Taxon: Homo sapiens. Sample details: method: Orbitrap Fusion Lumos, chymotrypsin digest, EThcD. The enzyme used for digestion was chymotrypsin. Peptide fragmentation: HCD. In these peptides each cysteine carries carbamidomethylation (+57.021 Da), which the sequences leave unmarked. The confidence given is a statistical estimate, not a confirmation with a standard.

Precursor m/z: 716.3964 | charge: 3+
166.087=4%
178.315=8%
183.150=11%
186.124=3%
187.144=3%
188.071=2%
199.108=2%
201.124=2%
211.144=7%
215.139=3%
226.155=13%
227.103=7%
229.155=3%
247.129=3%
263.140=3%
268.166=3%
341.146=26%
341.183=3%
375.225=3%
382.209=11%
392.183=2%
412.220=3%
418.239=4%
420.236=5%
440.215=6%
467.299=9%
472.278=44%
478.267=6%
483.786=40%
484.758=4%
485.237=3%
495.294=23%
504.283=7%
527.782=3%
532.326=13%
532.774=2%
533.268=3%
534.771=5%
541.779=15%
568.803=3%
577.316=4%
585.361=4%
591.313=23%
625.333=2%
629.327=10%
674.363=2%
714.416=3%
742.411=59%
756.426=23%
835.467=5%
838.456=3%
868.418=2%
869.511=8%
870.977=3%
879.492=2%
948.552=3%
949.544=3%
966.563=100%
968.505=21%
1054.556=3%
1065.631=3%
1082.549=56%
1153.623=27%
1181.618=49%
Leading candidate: TIREELPENVPIGNIPKDL
Certainty: near certain, 99%
Chemical formula: C95H159N25O31 | Calculated mass: 2146.1634 Da | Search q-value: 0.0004 | Neutral mass: 2146.167 Da | Stretches of unproven order: T1-I2, G13-N14, D18-L19
Fragment assignments: 966.563 = y_9, 742.411 = b_6, 1082.549 = b_9, 1181.618 = b_10, 472.278 = y_4, 483.786 = y_9++, 1153.623 = a_10, 341.146 = internal PEN, 495.294 = internal PIGNI, 591.313 = b_10++, 756.426 = y_7, 968.505 = b_8, 541.779 = b_9++, 226.155 = internal PK, 183.150 = internal LP-CO, 382.209 = internal PIGN, 629.327 = b_5, 869.511 = y_8, 227.103 = internal PE, 211.144 = internal LP, 440.215 = internal PENV, 420.236 = b_7++, 585.361 = y_5, 484.758 = b_8++, 838.456 = b_15++, 341.183 = internal PKD, 187.144 = a_2, 949.544 = y_9-NH3, 215.139 = b_2, 948.552 = y_9-H2O, 533.268 = b_9-NH3++, 247.129 = y_2, 375.225 = y_3, 268.166 = internal PIG, 714.416 = a_6, 1065.631 = y_10, 186.124 = b_3++, 1054.556 = a_9, 532.774 = b_9-H2O++, 199.108 = internal PE-CO